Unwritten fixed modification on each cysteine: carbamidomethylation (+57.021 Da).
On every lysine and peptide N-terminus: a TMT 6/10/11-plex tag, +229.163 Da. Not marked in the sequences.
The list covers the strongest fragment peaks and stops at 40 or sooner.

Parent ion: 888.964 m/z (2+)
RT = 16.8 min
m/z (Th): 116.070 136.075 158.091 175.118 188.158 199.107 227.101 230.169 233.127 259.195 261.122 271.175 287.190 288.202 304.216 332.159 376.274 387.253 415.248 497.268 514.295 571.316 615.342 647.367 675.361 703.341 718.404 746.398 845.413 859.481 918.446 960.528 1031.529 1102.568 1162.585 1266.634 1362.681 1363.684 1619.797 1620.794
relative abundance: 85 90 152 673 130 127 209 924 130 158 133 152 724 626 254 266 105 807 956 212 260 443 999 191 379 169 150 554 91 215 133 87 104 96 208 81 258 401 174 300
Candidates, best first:
- GQPYAITSDTPELR [99%]
Modifications: only the fixed ones
Calculated monoisotopic mass: 1775.9257 Da
Share of listed intensity explained: 85%
Bonds covered: 10 of 13
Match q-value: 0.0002
Marked peaks: 175.118 is y1, 288.202 is y2, 514.295 is y4, 615.342 is y5, 918.446 is y8, 1031.529 is y9, 1102.568 is y10, 1362.681 is y12, 287.190 is b1, 415.248 is b2, 675.361 is b4, 746.398 is b5, 859.481 is b6, 960.528 is b7, 1162.585 is b9, 158.091 is y1-NH3, 271.175 is y2-NH3, 497.268 is y4-NH3, 259.195 is a1, 387.253 is a2, 647.367 is a4, 718.404 is a5, 199.107 is int TP, 227.101 is int PE, 233.127 is int PY-CO, 261.122 is int PY, 332.159 is int PYA, 136.075 is Imm-Y, 230.169 is whole tag, 1363.684 is y12 M+1

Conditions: Cleavage enzyme: trypsin. Dissociation method: HCD.